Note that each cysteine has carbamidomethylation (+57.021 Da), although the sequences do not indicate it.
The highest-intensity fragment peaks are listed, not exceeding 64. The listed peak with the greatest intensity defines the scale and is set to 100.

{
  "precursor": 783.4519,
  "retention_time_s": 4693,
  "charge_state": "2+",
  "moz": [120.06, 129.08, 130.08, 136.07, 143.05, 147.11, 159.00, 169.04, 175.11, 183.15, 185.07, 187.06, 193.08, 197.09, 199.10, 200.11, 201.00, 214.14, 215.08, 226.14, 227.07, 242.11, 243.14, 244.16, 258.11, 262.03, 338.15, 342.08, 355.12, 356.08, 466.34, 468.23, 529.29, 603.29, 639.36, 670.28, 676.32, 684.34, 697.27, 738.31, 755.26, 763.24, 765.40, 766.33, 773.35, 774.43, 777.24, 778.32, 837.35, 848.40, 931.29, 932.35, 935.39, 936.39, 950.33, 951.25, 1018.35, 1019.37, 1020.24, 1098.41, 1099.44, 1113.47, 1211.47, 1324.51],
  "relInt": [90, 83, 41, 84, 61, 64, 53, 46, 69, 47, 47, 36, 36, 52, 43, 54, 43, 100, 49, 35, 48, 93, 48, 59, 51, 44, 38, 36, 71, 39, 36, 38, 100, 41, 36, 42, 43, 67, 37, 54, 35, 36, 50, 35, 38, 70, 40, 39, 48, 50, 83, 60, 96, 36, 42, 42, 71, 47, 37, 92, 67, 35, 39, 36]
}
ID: QILLYSATFPVSVK (95%)
Theoretical neutral mass: 1564.8865 Da
Bonds covered: 9 of 13
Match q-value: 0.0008
Protein match: RNA helicase (A0A913X5H2)
Location: 226-239
Stretches of unproven order: Q1-I2, P10-V13
Marked peaks:
| m/z | ion |
|---|---|
| 147.11 | y1 +K |
| 529.29 | y5 |
| 676.32 | y6 +F |
| 777.24 | y7 +T |
| 848.40 | y8 +A |
| 935.39 | y9 +S |
| 1098.41 | y10 +Y |
| 1211.47 | y11 +L |
| 242.11 | b2 +QI |
| 355.12 | b3 +L |
| 468.23 | b4 +L |
| 338.15 | b3-NH3 |
| 214.14 | a2 |
| 774.43 | precursor-H2O 2+ |
| 120.06 | immonium F |
| 136.07 | immonium Y |
| 936.39 | y9 isotope |
| 1099.44 | y10 isotope |

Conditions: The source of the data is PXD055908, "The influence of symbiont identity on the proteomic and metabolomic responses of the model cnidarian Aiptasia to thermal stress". Origin (species): Exaiptasia diaphana. The sample: material: host tissue fraction (symbionts removed). Digest: trypsin. Spectra were acquired by HCD fragmentation; the instrument was Orbitrap Fusion Lumos. Fragment m/z values are accurate only to about 0.5.